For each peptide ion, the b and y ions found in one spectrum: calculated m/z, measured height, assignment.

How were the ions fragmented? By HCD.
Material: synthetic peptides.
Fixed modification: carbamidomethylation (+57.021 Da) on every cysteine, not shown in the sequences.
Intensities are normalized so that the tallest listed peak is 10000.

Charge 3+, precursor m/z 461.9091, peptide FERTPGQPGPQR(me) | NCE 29
189.135 (600) [y1]
207.627 (500) [y3²⁺]
277.118 (400) [b2]
284.664 (5298) [y5²⁺]
316.164 (100) [b5²⁺]
344.674 (800) [b6²⁺]
408.704 (900) [b7²⁺]
414.246 (2000) [y3]
433.219 (400) [b3]
471.267 (2400) [y4]
534.267 (1000) [b4]
554.305 (700) [y10²⁺]
568.320 (10000) [y5]
618.826 (400) [y11²⁺]
688.341 (2700) [b6]
816.400 (3501) [b7]

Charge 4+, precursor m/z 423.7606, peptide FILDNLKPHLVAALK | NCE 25
147.113 (500) [y1]
260.197 (200) [y2]
261.160 (1000) [b2]
307.715 (100) [y6²⁺]
331.234 (100) [y3]
401.924 (500) [y11³⁺]
402.271 (1200) [y4]
424.771 (600) [y8²⁺]
440.266 (800) [y12³⁺]
477.961 (10000) [y13³⁺]
488.819 (600) [y9²⁺]
501.340 (1000) [y5]
515.656 (1899) [y14³⁺]
539.806 (400) [b9²⁺]
545.361 (300) [y10²⁺]
596.348 (100) [b10²⁺]
602.382 (1801) [y11²⁺]
614.424 (400) [y6]
659.896 (3899) [y12²⁺]
716.438 (900) [y13²⁺]
848.535 (900) [y8]

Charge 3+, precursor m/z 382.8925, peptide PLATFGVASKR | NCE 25
175.119 (1000) [y1]
195.627 (400) [y3²⁺]
211.144 (1700) [b2]
231.145 (2400) [y4²⁺]
280.679 (900) [y5²⁺]
282.181 (700) [b3]
303.214 (500) [y2]
309.190 (1000) [y6²⁺]
382.724 (3101) [y7²⁺]
383.229 (8301) [b4]
390.246 (3601) [y3]
433.248 (2600) [y8²⁺]
461.283 (10000) [y4]
468.767 (7002) [y9²⁺]
525.309 (3601) [y10²⁺]
530.297 (300) [b5]
560.352 (1200) [y5]
587.319 (2000) [b6]
617.373 (3899) [y6]
686.387 (400) [b7]
764.441 (1700) [y7]
865.489 (700) [y8]
936.526 (100) [y9]

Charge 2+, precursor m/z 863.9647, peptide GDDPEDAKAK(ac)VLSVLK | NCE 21
147.113 (200) [y1]
260.197 (700) [y2]
446.297 (600) [y4]
549.866 (200) [y10²⁺]
607.379 (200) [y11²⁺]
629.205 (800) [b6]
658.450 (300) [y6]
700.242 (300) [b7]
720.427 (10000) [y13²⁺]
734.370 (300) [b14²⁺]
777.940 (5498) [y14²⁺]
790.912 (300) [b15²⁺]
835.454 (600) [y15²⁺]
1098.724 (1100) [y10]
1168.548 (300) [b11]
1281.632 (300) [b12]
1368.664 (200) [b13]
1467.733 (300) [b14]
1580.817 (300) [b15]

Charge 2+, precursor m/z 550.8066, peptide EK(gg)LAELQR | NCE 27
175.119 (1200) [y1]
303.178 (1700) [y2]
372.188 (1801) [b2]
416.262 (3000) [y3]
485.272 (2800) [b3]
486.285 (1300) [y7²⁺]
545.304 (3899) [y4]
556.309 (200) [b4]
616.341 (7402) [y5]
729.425 (10000) [y6]
926.494 (200) [b7]

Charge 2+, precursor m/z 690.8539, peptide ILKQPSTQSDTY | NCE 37
182.081 (9800) [y1]
227.175 (3301) [b2]
283.129 (7998) [y2]
355.270 (1500) [b3]
483.329 (10000) [b4]
485.188 (200) [y4]
580.382 (400) [b5]
613.246 (300) [y5]
667.414 (200) [b6]
714.294 (200) [y6]
768.461 (500) [b7]
896.520 (300) [b8]
898.379 (2200) [y8]
983.552 (100) [b9]
1098.579 (300) [b10]
1154.532 (800) [y10]
1267.616 (300) [y11]

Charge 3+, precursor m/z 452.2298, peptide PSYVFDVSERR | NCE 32
166.114 (500) [y2²⁺]
175.119 (1200) [y1]
185.092 (900) [b2]
323.685 (4800) [y5²⁺]
331.220 (800) [y2]
348.155 (400) [b3]
381.199 (400) [y6²⁺]
447.224 (200) [b4]
454.733 (1600) [y7²⁺]
504.267 (2200) [y8²⁺]
547.295 (400) [y4]
585.799 (3899) [y9²⁺]
629.315 (10000) [y10²⁺]
646.363 (500) [y5]
761.390 (400) [y6]
908.458 (600) [y7]
1007.527 (200) [y8]

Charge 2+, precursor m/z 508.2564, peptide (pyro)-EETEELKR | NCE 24
175.119 (5000) [y1]
241.082 (1300) [b2]
273.174 (300) [y4²⁺]
303.214 (4199) [y2]
337.695 (1500) [y5²⁺]
342.130 (3000) [b3]
388.219 (10000) [y6²⁺]
416.298 (5601) [y3]
452.740 (400) [y7²⁺]
471.172 (2600) [b4]
545.341 (6099) [y4]
600.215 (2400) [b5]
674.383 (1700) [y5]
713.299 (500) [b6]
775.431 (900) [y6]

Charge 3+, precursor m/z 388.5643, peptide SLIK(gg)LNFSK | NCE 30
147.113 (5200) [y1]
201.123 (6201) [b2]
234.145 (5200) [y2]
278.676 (300) [b4²⁺]
314.207 (500) [b3]
381.213 (3701) [y3]
425.743 (2100) [y6²⁺]
482.285 (2800) [y7²⁺]
495.256 (5098) [y4]
608.340 (10000) [y5]
850.478 (3601) [y6]

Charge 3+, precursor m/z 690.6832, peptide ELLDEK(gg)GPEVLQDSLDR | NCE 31
175.119 (1899) [y1]
243.134 (3501) [b2]
290.146 (900) [y2]
356.218 (400) [b3]
367.177 (500) [y6²⁺]
403.230 (700) [y3]
423.719 (700) [y7²⁺]
471.245 (200) [b4]
490.262 (3999) [y4]
563.275 (300) [b9²⁺]
586.301 (800) [y10²⁺]
600.288 (1100) [b5]
605.289 (7598) [y5]
612.809 (200) [b10²⁺]
614.812 (300) [y11²⁺]
733.348 (10000) [y6]
735.881 (2000) [y12²⁺]
800.402 (400) [y13²⁺]
842.425 (400) [b6]
846.432 (7300) [y7]
857.916 (1100) [y14²⁺]
899.447 (300) [b7]
914.458 (1300) [y15²⁺]
945.500 (2100) [y8]
996.500 (100) [b8]
1074.543 (400) [y9]
1125.542 (400) [b9]
1171.595 (1500) [y10]
1224.611 (500) [b10]
1228.617 (2400) [y11]

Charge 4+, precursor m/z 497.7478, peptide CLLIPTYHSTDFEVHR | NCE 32
156.593 (600) [y2²⁺]
175.119 (3101) [y1]
206.127 (1200) [y3²⁺]
274.122 (5298) [b2]
312.178 (3601) [y2]
344.182 (1100) [y5²⁺]
376.512 (600) [y9³⁺]
387.206 (4500) [b3]
411.246 (4800) [y3]
452.220 (300) [y7²⁺]
495.736 (800) [y8²⁺]
496.900 (5498) [y12³⁺]
500.290 (300) [b4]
540.289 (2400) [y4]
564.265 (3501) [y9²⁺]
645.797 (1801) [y10²⁺]
687.357 (2500) [y5]
696.321 (2000) [y11²⁺]
744.847 (10000) [y12²⁺]
801.389 (400) [y13²⁺]
903.432 (2000) [y7]
990.464 (4399) [y8]
1127.523 (1500) [y9]